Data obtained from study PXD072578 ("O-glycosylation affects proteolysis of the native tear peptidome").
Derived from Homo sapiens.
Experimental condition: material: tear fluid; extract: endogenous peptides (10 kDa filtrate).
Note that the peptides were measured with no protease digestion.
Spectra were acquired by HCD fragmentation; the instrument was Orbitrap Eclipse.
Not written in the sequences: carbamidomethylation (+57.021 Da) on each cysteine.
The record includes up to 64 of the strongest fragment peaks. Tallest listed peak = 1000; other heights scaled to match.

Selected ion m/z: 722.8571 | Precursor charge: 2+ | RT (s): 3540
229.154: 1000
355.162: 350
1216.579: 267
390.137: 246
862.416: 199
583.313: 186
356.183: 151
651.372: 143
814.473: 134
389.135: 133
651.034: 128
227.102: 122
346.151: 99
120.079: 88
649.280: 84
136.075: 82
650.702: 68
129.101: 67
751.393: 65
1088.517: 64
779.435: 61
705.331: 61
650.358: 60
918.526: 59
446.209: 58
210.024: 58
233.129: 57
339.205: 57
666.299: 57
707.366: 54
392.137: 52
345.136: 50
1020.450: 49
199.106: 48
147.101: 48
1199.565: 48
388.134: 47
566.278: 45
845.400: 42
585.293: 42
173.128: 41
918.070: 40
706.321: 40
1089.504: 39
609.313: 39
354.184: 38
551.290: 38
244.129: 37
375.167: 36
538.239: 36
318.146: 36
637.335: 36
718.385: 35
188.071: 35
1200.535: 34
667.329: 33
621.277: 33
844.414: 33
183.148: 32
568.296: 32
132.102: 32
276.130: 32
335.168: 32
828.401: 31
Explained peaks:
m/z 132.10: y1
m/z 229.15: y2
m/z 583.31: y5
m/z 779.44: y7
m/z 375.17: b4
m/z 538.24: b5
m/z 666.30: b6
m/z 862.42: b8
m/z 1088.52: b10
m/z 1216.58: b11
m/z 339.21: y3-H2O
m/z 566.28: y5-NH3
m/z 649.28: b6-NH3
m/z 844.41: b8-H2O
m/z 845.40: b8-NH3
m/z 1199.57: b11-NH3
m/z 318.15: internal-YGP
m/z 355.16: internal-PEQ
m/z 446.21: internal-GPYQ
m/z 551.29: internal-PVPEQ
m/z 136.08: immonium Y
First choice: GYGPYQPVPEQPL (99%)
Chemical formula: C68H97N15O20 | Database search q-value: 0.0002 | Species: Homo sapiens